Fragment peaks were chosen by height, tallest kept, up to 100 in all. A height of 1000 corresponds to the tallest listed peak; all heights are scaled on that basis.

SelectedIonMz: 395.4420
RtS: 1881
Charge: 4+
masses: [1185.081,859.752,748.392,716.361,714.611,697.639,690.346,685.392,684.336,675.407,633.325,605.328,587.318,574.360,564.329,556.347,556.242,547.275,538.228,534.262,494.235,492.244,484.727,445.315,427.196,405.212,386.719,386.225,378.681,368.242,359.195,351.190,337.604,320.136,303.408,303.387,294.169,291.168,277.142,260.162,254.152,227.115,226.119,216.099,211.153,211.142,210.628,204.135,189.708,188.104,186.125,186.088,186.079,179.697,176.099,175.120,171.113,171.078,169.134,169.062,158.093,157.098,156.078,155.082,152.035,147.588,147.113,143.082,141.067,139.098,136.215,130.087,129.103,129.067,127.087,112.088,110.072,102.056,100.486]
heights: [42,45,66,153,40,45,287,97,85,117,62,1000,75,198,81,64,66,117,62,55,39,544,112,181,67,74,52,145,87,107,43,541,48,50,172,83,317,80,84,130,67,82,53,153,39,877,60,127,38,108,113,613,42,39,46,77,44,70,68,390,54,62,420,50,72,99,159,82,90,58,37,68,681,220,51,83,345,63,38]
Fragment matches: 156.078 -> y1 +H, 227.115 -> y2 +A, 427.196 -> y4 +EA, 556.242 -> y5 +E, 684.336 -> y6 +K, 294.169 -> b2 +RH, 147.588 -> b2++, 351.190 -> b3 +G, 176.099 -> b3++, 748.392 -> b8, 538.228 -> y5-H2O, 277.142 -> b2-NH3, 102.056 -> immonium E, 110.072 -> immonium H, 112.088 -> immonium R-NH3
Rank 1: RHGPVGSGM[Oxidation]KEEAAH (high)
Elemental formula: C64H103N23O22S; Monoisotopic mass: 1577.7369 Da; Share of listed intensity explained: 21%; Backbone bonds with an ion: 8 of 14; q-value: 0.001; Species: Drosophila melanogaster
Probably co-isolated: GQLSNSGK [z=2] - 147.113 -> y1, 186.088 -> b2, 204.135 -> y2, 291.168 -> y3, 405.212 -> y4, 492.244 -> y5, 605.328 -> y6

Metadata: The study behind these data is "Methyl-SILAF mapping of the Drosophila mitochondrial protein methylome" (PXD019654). Taxonomy: Drosophila melanogaster. Digestion protease: trypsin. Fragmented by HCD.